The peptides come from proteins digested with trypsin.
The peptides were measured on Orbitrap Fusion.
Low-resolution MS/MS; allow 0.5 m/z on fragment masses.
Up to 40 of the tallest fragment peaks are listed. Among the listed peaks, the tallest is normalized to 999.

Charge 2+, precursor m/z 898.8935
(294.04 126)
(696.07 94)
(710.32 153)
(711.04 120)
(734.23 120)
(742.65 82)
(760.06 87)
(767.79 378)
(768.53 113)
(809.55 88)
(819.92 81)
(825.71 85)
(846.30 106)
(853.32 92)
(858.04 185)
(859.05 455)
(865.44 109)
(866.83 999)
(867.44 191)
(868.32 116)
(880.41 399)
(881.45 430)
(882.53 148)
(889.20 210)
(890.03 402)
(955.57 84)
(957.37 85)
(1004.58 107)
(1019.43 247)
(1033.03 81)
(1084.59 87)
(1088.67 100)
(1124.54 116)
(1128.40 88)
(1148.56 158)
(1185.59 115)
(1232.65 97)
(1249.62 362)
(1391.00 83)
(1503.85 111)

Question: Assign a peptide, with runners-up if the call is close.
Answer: FDDGLTESQMLEHM[Oxidation]K, probability 85% / FDDGLTESQM[Oxidation]LEHMK, probability 15%

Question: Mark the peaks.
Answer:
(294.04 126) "?"
(696.07 94) "?"
(710.32 153) "y12++"
(711.04 120) "?"
(734.23 120) "?"
(742.65 82) "?"
(760.06 87) "?"
(767.79 378) "y13++"
(768.53 113) "?"
(809.55 88) "?"
(819.92 81) "?"
(825.71 85) "?"
(846.30 106) "?"
(853.32 92) "?"
(858.04 185) "?"
(859.05 455) "?"
(865.44 109) "b8"
(866.83 999) "?"
(867.44 191) "?"
(868.32 116) "?"
(880.41 399) "?"
(881.45 430) "?"
(882.53 148) "?"
(889.20 210) "?"
(890.03 402) "precursor-H2O++"
(955.57 84) "?"
(957.37 85) "?"
(1004.58 107) "?"
(1019.43 247) "y8"
(1033.03 81) "?"
(1084.59 87) "?"
(1088.67 100) "?"
(1124.54 116) "b10"
(1128.40 88) "?"
(1148.56 158) "y9"
(1185.59 115) "?"
(1232.65 97) "y10-NH3"
(1249.62 362) "y10"
(1391.00 83) "?"
(1503.85 111) "?"

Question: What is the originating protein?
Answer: Glycine cleavage system P protein (KP509_33G048300, A0A8T2QQG9), residues 118 to 132.

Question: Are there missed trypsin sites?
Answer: Missed cleavages: none.

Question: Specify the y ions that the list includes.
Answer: y8, y9, y10, y12 and y13.

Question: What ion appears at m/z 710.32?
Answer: m/z 710.32 is assigned as y12++, that is, the last 12 residues (GLTESQMLEHMK), charge 2+.